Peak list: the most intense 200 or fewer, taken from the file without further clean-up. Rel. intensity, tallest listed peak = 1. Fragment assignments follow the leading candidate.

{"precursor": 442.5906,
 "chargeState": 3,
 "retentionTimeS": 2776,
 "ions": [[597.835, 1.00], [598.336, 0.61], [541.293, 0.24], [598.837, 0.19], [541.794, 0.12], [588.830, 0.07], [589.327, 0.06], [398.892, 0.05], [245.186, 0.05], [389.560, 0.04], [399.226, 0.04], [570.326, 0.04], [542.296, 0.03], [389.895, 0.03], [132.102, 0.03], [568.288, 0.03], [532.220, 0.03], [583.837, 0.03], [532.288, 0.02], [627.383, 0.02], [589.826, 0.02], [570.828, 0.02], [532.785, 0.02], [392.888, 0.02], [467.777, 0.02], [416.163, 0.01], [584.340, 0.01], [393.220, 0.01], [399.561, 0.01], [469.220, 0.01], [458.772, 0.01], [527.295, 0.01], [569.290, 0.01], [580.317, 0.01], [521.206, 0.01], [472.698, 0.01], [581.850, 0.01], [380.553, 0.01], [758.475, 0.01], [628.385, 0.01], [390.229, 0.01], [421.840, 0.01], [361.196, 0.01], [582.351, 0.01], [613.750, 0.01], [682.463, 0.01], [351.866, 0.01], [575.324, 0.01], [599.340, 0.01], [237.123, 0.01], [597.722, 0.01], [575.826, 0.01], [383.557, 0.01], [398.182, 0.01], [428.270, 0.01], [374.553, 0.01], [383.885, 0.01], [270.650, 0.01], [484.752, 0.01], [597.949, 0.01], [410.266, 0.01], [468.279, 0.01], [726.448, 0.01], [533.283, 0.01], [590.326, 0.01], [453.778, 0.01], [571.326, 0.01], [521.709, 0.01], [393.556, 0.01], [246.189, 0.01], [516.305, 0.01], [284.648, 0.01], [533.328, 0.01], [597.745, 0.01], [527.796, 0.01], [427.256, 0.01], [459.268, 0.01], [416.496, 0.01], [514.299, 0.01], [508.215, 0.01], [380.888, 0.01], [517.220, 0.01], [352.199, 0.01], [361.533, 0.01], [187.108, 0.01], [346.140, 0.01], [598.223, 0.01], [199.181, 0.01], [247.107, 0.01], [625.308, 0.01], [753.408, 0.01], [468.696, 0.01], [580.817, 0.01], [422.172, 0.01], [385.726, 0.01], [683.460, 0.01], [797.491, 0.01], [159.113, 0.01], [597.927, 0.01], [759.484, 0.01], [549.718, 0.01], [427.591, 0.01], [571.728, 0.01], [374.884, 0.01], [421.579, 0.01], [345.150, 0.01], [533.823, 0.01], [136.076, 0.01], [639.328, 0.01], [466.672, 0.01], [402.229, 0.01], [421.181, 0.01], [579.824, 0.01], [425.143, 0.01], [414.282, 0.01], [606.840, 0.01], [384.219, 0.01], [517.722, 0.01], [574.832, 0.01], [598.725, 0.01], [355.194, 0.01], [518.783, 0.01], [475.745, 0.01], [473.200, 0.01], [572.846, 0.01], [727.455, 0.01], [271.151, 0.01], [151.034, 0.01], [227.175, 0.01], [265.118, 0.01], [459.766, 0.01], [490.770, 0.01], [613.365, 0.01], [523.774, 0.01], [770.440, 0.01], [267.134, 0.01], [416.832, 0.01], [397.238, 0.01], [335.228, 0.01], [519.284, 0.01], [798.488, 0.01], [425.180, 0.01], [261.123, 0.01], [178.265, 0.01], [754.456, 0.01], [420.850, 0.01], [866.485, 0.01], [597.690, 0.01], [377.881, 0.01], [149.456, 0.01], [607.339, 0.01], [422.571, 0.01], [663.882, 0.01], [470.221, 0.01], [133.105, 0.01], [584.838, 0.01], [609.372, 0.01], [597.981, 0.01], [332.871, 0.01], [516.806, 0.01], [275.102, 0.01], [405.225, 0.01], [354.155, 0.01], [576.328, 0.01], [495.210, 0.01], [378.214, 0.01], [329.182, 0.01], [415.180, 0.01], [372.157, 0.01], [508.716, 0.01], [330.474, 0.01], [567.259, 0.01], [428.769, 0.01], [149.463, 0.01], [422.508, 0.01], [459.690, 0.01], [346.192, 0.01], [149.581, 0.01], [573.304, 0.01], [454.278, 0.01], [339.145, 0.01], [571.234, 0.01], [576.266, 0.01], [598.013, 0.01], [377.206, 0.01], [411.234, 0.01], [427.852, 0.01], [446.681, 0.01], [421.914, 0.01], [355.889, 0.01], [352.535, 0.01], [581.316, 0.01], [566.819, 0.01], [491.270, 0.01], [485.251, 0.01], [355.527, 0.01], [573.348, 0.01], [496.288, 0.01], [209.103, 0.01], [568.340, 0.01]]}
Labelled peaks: 132.102 [y1] | 133.105 [y1 M+1] | 136.076 [imm. Y] | 209.103 [internal HA] | 227.175 [y2-H2O] | 245.186 [y2] | 246.189 [y2 M+1] | 261.123 [b2] | 284.648 [b5^2] | 329.182 [internal NTL] | 377.206 [b7^2] | 398.182 [b3] | 405.225 [internal PHAV] | 469.220 [b4] | 470.221 [b4 M+1] | 475.745 [b9-H2O^2] | 484.752 [b9^2] | 485.251 [b9^2 M+1] | 532.288 [b10-H2O^2] | 532.785 [b10-H2O^2 M+1] | 533.283 [b10-H2O^2 M+2] | 533.328 [y10^2] | 541.293 [b10^2] | 541.794 [b10^2 M+1] | 542.296 [b10^2 M+2] | 568.288 [b5] | 569.290 [b5 M+1] | 572.846 [y11-H2O^2] | 573.348 [y11-H2O^2 M+1] | 581.850 [y11^2] | 582.351 [y11^2 M+1] | 588.830 [b11-H2O^2] | 589.327 [b11-H2O^2 M+1] | 589.826 [b11-H2O^2 M+2] | 590.326 [b11-H2O^2 M+3] | 597.835 [b11^2] | 625.308 [b6] | 753.408 [b7] | 758.475 [y7] | 759.484 [y7 M+1]
Call: YPHAVGKNTLLI - 0.90
Modified residues: none
Calculated mass: 1324.7503 Da
Precursor error: -0.3 ppm
Intensity explained: 52%
Bond coverage: 10 of 11
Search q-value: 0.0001
From protein: Dolichyl-diphosphooligosaccharide--protein glycosyltransferase 48 kDa subunit (DDOST, P39656)
Order not fixed by the main ion series: N8-T9

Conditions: Organism: Homo sapiens. The peptides under study were measured in the absence of a protease digestion step. Frag. method: CID.